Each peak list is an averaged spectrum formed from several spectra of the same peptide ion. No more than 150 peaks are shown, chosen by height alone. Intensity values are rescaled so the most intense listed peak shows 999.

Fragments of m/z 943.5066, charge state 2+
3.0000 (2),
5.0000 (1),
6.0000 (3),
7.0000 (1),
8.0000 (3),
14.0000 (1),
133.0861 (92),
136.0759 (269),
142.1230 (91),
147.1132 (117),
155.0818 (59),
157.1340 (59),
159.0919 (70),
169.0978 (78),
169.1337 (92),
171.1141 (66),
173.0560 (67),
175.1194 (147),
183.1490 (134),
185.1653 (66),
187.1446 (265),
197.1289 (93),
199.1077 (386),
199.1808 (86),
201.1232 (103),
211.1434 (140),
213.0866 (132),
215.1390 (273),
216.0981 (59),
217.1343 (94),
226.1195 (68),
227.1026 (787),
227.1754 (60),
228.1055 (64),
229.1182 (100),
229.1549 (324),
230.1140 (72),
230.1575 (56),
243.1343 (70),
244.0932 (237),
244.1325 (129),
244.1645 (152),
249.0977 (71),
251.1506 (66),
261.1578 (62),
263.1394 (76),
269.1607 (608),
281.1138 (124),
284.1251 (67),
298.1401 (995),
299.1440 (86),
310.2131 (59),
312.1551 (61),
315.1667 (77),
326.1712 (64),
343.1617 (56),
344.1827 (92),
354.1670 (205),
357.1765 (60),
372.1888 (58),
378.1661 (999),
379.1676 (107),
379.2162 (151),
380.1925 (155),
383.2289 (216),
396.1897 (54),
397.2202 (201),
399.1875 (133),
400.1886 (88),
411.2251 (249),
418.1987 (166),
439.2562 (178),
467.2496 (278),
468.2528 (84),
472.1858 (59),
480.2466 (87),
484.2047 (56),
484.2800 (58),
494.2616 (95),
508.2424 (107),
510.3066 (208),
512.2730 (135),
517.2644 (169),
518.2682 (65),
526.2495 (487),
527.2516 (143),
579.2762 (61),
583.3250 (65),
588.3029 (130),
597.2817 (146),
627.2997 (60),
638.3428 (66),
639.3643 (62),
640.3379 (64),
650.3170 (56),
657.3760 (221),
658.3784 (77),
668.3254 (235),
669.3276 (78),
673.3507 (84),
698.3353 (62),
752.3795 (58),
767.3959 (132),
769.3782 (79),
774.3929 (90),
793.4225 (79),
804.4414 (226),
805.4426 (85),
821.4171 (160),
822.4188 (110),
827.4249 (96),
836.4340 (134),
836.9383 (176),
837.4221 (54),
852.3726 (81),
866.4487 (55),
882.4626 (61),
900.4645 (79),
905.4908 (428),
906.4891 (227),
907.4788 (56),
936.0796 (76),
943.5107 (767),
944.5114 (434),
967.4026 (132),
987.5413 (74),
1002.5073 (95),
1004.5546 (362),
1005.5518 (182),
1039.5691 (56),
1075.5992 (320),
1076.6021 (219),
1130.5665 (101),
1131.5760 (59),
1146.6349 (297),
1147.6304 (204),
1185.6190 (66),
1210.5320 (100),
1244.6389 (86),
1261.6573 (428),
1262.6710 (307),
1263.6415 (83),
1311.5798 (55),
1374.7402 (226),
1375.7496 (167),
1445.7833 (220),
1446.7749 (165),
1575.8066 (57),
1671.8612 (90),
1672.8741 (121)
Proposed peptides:
- ITPEALDAAVTFFLQHL | secure, 99%
PTMs: none | Chemical formula: C89H136N20O25 | Monoisotopic mass: 1884.9985 Da | Intensity explained: 48% | Cleavages seen: 13 of 16 | Residues whose order the peaks leave open: I1-T2, P3-E4, H16-L17
Matched peaks: 269.1607 -> y2; 397.2202 -> y3; 510.3066 -> y4; 657.3760 -> y5; 804.4414 -> y6; 905.4908 -> y7; 1004.5546 -> y8; 1075.5992 -> y9; 1146.6349 -> y10; 1261.6573 -> y11; 1374.7402 -> y12; 1445.7833 -> y13; 1671.8612 -> y15; 836.4340 -> y15^2+; 215.1390 -> b2; 512.2730 -> b5; 882.4626 -> b9; 251.1506 -> y2-18; 380.1925 -> y3-17; 640.3379 -> y5-17; 987.5413 -> y8-17; 1244.6389 -> y11-17; 827.4249 -> y15-18^2+; 197.1289 -> b2-18; 494.2616 -> b5-18; 793.4225 -> b8-18; 187.1446 -> a2; 484.2800 -> a5; 943.5107 -> parent^2+; 298.1401 -> int. PEA; 357.1765 -> int. DAAV; 396.1897 -> int. TFF; 399.1875 -> int. TPEA; 411.2251 -> int. PEAL; 526.2495 -> int. PEALD; 597.2817 -> int. PEALDA; 299.1440 -> int. PEA isotope; 527.2516 -> int. PEALD isotope; 658.3784 -> y5 isotope; 805.4426 -> y6 isotope; 836.9383 -> y15^2+ isotope; 906.4891 -> y7 isotope; 907.4788 -> y7 2nd isotope; 1005.5518 -> y8 isotope; 1076.6021 -> y9 isotope; 1147.6304 -> y10 isotope; 1262.6710 -> y11 isotope; 1375.7496 -> y12 isotope; 1446.7749 -> y13 isotope; 1672.8741 -> y15 isotope

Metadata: Species sampled: Escherichia coli. Which fragmentation method? HCD.